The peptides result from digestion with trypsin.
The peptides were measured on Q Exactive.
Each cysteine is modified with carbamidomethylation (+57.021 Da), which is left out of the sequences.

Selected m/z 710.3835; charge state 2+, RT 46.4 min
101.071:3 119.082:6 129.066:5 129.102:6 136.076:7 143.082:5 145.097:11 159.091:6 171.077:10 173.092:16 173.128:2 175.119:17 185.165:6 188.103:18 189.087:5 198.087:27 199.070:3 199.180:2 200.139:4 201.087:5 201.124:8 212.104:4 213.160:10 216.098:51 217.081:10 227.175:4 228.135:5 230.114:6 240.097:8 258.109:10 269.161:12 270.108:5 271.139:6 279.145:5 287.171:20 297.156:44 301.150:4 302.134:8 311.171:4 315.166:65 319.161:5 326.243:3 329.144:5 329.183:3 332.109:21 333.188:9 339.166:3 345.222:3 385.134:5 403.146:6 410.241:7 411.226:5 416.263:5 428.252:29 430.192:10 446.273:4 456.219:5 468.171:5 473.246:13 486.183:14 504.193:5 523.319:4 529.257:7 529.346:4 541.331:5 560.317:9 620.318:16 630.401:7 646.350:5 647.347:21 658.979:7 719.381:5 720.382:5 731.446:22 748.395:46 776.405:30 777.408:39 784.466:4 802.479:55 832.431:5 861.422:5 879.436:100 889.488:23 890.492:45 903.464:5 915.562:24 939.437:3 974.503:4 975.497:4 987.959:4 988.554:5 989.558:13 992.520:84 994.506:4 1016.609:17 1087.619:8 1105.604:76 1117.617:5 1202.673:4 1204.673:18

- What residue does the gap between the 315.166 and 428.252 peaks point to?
  Observed 113.086, residue mass 113.084, matched to leucine or isoleucine (L/I).

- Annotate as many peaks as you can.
  175.12: y1 | 333.19: y3 | 446.27: y4 | 560.32: y5 | 647.35: y6 | 748.40: y7 | 879.44: y8 | 992.52: y9 | 1105.60: y10 | 1204.67: y11 | 216.10: b2 | 315.17: b3 | 428.25: b4 | 541.33: b5 | 974.50: b9 | 861.42: y8-H2O | 975.50: y9-NH3 | 198.09: b2-H2O | 199.07: b2-NH3 | 297.16: b3-H2O | 410.24: b4-H2O | 411.23: b4-NH3 | 523.32: b5-H2O | 188.10: a2 | 287.17: a3 | 171.08: int TS-H2O | 173.13: int TV-CO | 185.17: int VL-CO | 189.09: int TS | 199.18: int LI-CO | 200.14: int NL-CO | 201.12: int TV | 213.16: int VL | 227.18: int LI | 228.14: int NL | 326.24: int VLI

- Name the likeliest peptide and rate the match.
  NTVLIMTSNLGTR
Chance of being right: 99%

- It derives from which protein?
  ATP-dependent protease, Hsp 100, part of multi-chaperone system with DnaK, DnaJ, and GrpE (clpB, Q0RB85), residues 656 to 668.